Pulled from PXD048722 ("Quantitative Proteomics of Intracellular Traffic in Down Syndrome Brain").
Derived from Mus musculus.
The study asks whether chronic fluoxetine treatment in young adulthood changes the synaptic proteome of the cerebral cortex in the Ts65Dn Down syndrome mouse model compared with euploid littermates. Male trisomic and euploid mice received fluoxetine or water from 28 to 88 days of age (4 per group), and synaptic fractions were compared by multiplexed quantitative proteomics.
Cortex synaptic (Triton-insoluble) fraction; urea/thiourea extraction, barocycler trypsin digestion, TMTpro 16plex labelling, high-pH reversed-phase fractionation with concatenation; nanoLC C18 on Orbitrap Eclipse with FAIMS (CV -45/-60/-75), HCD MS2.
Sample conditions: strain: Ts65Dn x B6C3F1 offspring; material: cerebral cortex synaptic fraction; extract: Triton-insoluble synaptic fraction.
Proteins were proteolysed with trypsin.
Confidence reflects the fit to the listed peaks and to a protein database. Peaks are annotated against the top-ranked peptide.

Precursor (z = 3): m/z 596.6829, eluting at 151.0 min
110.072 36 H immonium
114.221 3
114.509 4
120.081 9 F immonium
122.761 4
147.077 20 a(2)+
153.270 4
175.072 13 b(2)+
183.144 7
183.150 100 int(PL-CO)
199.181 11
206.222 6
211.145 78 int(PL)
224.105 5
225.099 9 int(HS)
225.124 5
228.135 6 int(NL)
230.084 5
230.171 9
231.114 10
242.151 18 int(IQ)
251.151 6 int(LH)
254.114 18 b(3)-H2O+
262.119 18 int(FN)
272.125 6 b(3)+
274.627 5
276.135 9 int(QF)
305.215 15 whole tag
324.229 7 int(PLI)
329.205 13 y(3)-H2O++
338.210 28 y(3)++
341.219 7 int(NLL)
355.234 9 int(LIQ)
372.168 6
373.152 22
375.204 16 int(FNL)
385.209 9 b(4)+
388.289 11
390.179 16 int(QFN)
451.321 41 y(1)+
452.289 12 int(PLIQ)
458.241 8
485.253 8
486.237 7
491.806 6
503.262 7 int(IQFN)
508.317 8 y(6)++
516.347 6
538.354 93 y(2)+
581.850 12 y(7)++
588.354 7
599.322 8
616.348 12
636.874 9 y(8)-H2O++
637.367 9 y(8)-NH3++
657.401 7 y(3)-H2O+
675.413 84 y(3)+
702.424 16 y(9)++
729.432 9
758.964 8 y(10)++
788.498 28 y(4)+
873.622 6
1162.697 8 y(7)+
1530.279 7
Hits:
1. SSPLIQFNLLHSK(tmtpro)	0.99
Mods: a TMTpro tag on K13; Theoretical neutral mass: 1787.0266 Da; Error: +0.1 ppm; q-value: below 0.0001; Protein: AP-2 complex subunit alpha-2 (Ap2a2, P17427); Residues: 516-528; Taxon: Mus musculus; Measured neutral mass: 1787.027 Da; Order taken from the database: I5-Q6, N8-L9